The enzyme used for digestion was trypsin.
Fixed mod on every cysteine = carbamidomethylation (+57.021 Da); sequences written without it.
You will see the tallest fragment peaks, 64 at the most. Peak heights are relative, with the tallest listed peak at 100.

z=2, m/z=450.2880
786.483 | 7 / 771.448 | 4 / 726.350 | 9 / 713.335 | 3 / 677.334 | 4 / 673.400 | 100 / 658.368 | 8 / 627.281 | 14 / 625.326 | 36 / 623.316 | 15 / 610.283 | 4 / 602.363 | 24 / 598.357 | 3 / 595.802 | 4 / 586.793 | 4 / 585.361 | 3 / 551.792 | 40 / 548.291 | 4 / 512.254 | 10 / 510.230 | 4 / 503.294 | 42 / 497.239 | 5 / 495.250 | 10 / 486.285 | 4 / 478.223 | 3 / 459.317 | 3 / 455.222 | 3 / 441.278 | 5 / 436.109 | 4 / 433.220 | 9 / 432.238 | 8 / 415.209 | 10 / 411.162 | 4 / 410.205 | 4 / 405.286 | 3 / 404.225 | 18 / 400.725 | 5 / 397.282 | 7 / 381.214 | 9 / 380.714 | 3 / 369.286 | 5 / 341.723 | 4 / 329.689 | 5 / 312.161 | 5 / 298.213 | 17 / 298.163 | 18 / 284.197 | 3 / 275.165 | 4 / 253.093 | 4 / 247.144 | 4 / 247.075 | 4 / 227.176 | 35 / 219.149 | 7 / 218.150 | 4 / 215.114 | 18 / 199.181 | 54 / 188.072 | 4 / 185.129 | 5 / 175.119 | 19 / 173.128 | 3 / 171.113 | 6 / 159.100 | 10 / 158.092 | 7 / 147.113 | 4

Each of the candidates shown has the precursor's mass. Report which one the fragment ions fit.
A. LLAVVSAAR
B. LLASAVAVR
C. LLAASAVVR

Option A: LLAVVSAAR. The matched b and y ions number 9 for A, 6 for B and 6 for C.

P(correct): 99%
Ion assignments:
y1-NH3: 158.092
internal AV: 171.113
y1: 175.119
internal LA: 185.129
a2: 199.181
b2: 227.176
internal LAV: 284.197
b3: 298.213
a4: 369.286
b4: 397.282
y4: 404.225
prec-H2O(2+): 441.278
y5: 503.294
y6: 602.363
y7: 673.400
y8: 786.483